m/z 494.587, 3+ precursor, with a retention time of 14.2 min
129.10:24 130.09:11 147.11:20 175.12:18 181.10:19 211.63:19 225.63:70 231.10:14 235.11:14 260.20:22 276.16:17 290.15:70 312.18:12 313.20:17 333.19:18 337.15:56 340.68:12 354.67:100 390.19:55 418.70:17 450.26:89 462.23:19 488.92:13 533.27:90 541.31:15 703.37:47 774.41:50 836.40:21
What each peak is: 175.12 (y_1 +R), 333.19 (y_3 +TG), 462.23 (y_4 +E), 533.27 (y_5 +A), 703.37 (y_7 +GL), 774.41 (y_8 +A), 313.20 (b_3 +RGV), 450.26 (b_4 +H), 225.63 (b_4²⁺), 290.15 (b_5²⁺ +E), 354.67 (b_6²⁺ +E), 390.19 (b_7²⁺ +A), 836.40 (b_8 +G), 418.70 (b_8²⁺), 488.92 (parent-NH3³⁺), 231.10 (int. ET)
Suggested sequence: RGVHEEAGLAETGR (prob. 0.99)
Chemical formula: C60H100N22O22; Bonds covered: 10 of 13; From protein: ATP synthase subunit alpha (AFUA_8G05320, Q4WC88); Residues: 63-76

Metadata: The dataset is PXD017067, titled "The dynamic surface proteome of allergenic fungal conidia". Sample conditions: material: resting conidia. The protease used was trypsin. Measurements were performed with Q Exactive as the instrument.